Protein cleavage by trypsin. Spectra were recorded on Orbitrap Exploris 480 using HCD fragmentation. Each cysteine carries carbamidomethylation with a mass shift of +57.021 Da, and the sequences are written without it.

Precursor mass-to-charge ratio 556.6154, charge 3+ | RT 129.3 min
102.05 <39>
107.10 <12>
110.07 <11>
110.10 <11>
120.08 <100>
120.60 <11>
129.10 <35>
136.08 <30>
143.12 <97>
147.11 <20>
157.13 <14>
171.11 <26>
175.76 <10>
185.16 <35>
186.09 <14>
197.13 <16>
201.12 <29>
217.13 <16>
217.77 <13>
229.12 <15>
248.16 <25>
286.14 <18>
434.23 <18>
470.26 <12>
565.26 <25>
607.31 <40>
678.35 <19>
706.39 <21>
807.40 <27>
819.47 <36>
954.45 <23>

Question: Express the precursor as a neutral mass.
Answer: Subtract 1.00728 from the m/z and multiply the result by 3: 1666.824 Da.

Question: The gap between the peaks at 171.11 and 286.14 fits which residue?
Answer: The gap amounts to 115.03; the matching residue is aspartate (D) at residue mass 115.03.

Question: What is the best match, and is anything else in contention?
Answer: GIDLAPFFELMADTK (confidence 99%)

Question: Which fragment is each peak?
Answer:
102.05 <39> immonium E
107.10 <12> ?
110.07 <11> ?
110.10 <11> ?
120.08 <100> immonium F
120.60 <11> ?
129.10 <35> y1-H2O
136.08 <30> ?
143.12 <97> a2
147.11 <20> y1
157.13 <14> ?
171.11 <26> b2
175.76 <10> ?
185.16 <35> ?
186.09 <14> ?
197.13 <16> ?
201.12 <29> internal ID-CO
217.13 <16> ?
217.77 <13> ?
229.12 <15> internal ID
248.16 <25> y2
286.14 <18> b3
434.23 <18> y4
470.26 <12> b5
565.26 <25> y5
607.31 <40> ?
678.35 <19> y6
706.39 <21> ?
807.40 <27> y7
819.47 <36> ?
954.45 <23> y8